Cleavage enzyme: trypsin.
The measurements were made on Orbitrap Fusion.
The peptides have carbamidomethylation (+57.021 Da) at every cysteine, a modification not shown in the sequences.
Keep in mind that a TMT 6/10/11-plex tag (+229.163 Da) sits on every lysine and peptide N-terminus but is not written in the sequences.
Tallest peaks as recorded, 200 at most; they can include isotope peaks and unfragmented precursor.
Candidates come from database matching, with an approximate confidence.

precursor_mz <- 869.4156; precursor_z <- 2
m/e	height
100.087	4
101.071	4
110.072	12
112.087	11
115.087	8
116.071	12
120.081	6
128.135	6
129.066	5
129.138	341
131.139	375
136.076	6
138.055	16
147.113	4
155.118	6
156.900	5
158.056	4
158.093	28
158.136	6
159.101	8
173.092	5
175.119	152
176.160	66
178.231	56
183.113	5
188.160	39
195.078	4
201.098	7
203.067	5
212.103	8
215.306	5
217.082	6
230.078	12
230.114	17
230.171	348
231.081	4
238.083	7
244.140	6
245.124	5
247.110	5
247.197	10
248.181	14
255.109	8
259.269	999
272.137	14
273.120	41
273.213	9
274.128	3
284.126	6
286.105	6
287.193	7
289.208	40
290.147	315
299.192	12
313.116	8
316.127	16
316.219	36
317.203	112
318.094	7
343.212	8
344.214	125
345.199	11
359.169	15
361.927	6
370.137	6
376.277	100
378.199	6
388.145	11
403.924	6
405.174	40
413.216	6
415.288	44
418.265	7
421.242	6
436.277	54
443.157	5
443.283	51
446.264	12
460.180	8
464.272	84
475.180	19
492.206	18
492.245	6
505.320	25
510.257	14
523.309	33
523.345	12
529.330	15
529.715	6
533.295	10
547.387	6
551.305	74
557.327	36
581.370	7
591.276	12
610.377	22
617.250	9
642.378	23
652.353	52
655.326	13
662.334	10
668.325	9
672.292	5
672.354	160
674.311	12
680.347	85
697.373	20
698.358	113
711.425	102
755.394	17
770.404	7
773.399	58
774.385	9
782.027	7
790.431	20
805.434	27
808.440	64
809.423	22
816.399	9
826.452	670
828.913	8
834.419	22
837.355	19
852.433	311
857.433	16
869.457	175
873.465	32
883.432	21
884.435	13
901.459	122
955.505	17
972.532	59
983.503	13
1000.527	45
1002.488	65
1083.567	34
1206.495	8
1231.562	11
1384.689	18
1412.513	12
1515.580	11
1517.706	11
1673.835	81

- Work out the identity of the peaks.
  175.12 y1 +R
290.15 y2 +D
405.17 y3 +D
492.21 y4 +S
591.28 y5 +V
344.21 b1 +N
443.28 b2 +V
557.33 b3 +N
672.35 b4 +D
773.40 b5 +T
901.46 b6 +Q
1000.53 b7 +V
158.09 y1-NH3
272.14 y2-H2O
273.12 y2-NH3
388.15 y3-NH3
475.18 y4-NH3
674.31 y6-CH4SO
1002.49 y9-CH4SO
1231.56 y11-CH4SO
655.33 b4-NH3
755.39 b5-H2O
983.50 b7-NH3
1083.57 b8-CH4SO
1384.69 b11-CH4SO
316.22 a1
415.29 a2
529.33 a3
873.47 a6
972.53 a7
318.09 int. SDD
101.07 imm Q
112.09 imm R-NH3
230.17 tag ion
128.14 reporter ion
129.14 reporter ion
131.14 reporter ion

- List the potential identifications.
  NVNDTQVM[Oxidation]VSDDR (99%)

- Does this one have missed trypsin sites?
  None.